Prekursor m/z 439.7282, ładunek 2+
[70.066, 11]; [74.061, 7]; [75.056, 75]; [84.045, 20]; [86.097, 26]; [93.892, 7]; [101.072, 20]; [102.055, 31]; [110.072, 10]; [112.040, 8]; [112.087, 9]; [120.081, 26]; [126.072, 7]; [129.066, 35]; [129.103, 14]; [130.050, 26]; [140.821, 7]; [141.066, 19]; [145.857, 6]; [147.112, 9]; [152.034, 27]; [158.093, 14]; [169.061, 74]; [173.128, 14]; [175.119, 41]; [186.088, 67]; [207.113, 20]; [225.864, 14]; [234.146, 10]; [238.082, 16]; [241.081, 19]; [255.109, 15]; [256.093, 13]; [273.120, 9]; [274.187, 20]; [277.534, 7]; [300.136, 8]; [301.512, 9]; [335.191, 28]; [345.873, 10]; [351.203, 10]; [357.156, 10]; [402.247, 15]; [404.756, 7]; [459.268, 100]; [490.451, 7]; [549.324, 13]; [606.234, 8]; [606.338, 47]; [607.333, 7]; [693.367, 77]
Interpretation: GQSFGQVR
Probability correct: 99%
Could also be: none
Precursor error: +1.4 ppm | Residues the ladder does not order: G1-Q2
Assigned peaks:
immonium Q-NH3: 84.05
immonium Q: 101.07
immonium R-NH3: 112.09
immonium F: 120.08
a2: 158.09
b2-NH3: 169.06
y1: 175.12
b2: 186.09
b3-H2O: 255.11
b3-NH3: 256.09
b3: 273.12
y2: 274.19
y3: 402.25
y4: 459.27
y5: 606.34
y6: 693.37

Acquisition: Biological source: Streptomyces peucetius subsp. caesius. Proteins were proteolysed with trypsin. Fragmentation by HCD; spectra measured on Q Exactive HF.